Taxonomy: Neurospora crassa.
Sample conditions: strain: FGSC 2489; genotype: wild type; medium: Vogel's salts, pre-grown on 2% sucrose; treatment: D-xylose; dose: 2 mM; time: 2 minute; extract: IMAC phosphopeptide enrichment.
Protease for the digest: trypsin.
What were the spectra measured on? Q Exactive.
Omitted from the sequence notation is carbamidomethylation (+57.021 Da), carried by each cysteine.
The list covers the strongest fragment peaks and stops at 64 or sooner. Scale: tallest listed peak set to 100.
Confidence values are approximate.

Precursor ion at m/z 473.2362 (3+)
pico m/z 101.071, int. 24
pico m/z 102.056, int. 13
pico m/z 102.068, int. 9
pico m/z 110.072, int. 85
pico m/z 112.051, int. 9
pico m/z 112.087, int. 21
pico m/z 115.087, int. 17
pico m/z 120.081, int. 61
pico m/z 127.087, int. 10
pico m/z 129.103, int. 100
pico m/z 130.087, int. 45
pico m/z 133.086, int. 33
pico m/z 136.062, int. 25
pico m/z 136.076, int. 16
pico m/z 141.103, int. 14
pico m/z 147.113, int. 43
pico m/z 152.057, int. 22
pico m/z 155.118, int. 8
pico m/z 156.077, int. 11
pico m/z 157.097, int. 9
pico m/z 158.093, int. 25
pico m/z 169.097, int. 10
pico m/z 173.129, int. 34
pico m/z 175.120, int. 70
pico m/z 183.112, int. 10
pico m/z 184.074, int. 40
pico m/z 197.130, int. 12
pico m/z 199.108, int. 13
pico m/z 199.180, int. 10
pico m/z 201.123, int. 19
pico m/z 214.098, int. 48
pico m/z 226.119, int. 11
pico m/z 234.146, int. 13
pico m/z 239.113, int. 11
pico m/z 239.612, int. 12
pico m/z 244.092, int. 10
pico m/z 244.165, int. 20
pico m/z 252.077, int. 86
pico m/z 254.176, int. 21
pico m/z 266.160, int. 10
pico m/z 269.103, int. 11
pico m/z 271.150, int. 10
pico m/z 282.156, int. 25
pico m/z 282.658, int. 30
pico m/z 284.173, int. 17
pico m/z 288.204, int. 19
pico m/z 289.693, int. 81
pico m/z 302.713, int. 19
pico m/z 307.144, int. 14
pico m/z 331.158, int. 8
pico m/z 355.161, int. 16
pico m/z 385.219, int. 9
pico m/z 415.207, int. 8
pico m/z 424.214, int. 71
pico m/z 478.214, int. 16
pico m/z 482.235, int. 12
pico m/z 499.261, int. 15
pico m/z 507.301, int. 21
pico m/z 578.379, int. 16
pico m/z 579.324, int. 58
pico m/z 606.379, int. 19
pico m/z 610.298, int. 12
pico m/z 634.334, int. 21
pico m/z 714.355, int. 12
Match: APRLS(ph)VSQNTHK
Confidence in the match: very high, 98%
Formula: C56H97N20O21P | Error: -0.5 ppm | Intensity explained: 29% | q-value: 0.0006 | Protein match: Uncharacterized protein (NCU01559, Q1K4Y0) | Location: 33-44 | Organism: Neurospora crassa
Ions assigned:
101.071 → imm Q
110.072 → imm H
112.087 → imm R-NH3
129.103 → y(1)-H2O
130.087 → y(1)-NH3
141.103 → a(2)
147.113 → y(1)
169.097 → b(2)
266.160 → y(2)-H2O
284.173 → y(2)
385.219 → y(3)
482.235 → y(4)-NH3
499.261 → y(4)
507.301 → b(5)-H3PO4
606.379 → b(6)-H3PO4
610.298 → y(5)-NH3
714.355 → y(6)